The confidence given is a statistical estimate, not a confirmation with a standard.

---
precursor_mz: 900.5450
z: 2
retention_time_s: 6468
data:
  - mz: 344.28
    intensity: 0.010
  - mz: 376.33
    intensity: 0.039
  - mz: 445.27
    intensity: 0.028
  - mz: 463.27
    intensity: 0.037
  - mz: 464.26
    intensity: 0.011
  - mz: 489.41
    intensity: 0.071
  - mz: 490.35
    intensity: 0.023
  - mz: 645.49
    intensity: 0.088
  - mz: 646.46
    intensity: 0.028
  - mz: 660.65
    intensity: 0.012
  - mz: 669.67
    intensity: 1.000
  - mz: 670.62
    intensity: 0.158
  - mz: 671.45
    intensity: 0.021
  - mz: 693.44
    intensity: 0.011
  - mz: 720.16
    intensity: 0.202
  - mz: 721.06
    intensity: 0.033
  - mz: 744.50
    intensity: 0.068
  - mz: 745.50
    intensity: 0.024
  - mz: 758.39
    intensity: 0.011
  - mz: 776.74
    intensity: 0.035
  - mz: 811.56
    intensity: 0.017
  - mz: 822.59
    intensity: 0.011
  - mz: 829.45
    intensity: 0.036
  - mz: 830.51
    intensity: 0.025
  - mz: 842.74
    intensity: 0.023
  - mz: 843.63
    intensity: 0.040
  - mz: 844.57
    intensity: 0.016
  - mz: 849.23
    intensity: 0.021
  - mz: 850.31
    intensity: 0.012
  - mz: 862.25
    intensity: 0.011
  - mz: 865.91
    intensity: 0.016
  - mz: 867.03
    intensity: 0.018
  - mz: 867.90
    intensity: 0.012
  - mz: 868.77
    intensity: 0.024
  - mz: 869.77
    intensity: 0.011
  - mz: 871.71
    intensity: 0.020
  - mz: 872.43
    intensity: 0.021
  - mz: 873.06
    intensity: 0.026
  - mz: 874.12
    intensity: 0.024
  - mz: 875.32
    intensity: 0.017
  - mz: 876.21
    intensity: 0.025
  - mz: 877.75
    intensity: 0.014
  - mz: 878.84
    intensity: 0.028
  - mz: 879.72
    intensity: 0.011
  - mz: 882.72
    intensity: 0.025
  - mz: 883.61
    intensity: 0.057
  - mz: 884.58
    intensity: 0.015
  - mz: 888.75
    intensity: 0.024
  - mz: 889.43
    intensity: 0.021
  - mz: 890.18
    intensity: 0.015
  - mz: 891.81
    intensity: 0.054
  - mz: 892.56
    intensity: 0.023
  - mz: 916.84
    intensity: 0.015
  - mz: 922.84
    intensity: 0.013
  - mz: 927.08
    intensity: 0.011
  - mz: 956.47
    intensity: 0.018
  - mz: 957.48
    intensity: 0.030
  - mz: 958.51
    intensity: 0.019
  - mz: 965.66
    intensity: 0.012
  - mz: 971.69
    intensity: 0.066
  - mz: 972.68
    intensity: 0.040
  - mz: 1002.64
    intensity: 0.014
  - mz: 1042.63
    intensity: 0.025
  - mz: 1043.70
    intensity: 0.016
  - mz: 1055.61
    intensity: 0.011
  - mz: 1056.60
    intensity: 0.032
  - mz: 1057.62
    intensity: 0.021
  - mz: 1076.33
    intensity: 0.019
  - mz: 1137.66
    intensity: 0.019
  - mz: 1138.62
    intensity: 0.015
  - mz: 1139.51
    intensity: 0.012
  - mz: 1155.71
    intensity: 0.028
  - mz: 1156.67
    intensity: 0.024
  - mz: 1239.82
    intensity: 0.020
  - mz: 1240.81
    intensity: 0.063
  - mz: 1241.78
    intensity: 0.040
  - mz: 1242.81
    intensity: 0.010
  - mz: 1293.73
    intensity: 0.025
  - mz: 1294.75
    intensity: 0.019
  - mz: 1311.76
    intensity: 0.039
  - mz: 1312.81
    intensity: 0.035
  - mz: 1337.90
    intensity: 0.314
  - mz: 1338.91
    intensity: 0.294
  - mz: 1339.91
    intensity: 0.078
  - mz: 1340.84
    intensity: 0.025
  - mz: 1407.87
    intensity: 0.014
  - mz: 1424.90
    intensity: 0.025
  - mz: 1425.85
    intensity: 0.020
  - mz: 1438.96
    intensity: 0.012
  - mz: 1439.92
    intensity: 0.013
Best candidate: FTITPPTAQVVGVLK(+229.16)
How sure: very strong
Modifications: a TMT 6/10/11-plex tag on K15
Mass error: -0.3 ppm
Cleavages seen: 10 of 14
From protein: F-actin-capping protein subunit alpha-1 (CAPZA1, P52907)
Position in protein: 179-193
Precursor neutral mass: 1799.075 Da
Residues the ladder does not order: F1-I3, P6-T7, G12-V13
Peak identities: y11++ = 669.67; y11 = 1337.90; y11 13C = 1338.91; y12++ = 720.16; y4 = 645.49; y2 = 489.41; y5 = 744.50; y7 = 971.69; y10 = 1240.81; y10 13C = 1241.78; y6 = 843.63; y7 13C = 972.68; y1 = 376.33; b13 = 1311.76; b4 = 463.27; b8 = 829.45; b13 13C = 1312.81; b10 = 1056.60; b9 = 957.48; b11 = 1155.71; b4-H2O = 445.27; y4 13C = 646.46; b8 13C = 830.51; b14 = 1424.90; y8 = 1042.63; b13-H2O = 1293.73; b11 13C = 1156.67; y5 13C = 745.50; y2 13C = 490.35; b10 13C = 1057.62; b14 13C = 1425.85; b9 13C = 958.51; y6 13C = 844.57; y8 13C = 1043.70; b4 13C = 464.26

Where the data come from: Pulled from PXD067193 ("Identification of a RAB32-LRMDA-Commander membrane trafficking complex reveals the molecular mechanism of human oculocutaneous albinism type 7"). Biological source: Homo sapiens. Sample details: material: GFP-trap pulldown from cultured cells; treatment: GFP-trap pull-down; method: TMT 10plex, high-pH fractionated, SPS-MS3, Proteome Discoverer result file. The proteins had been digested by trypsin. Method used for fragmentation: CID. Low-resolution MS/MS; allow 0.5 m/z on fragment masses.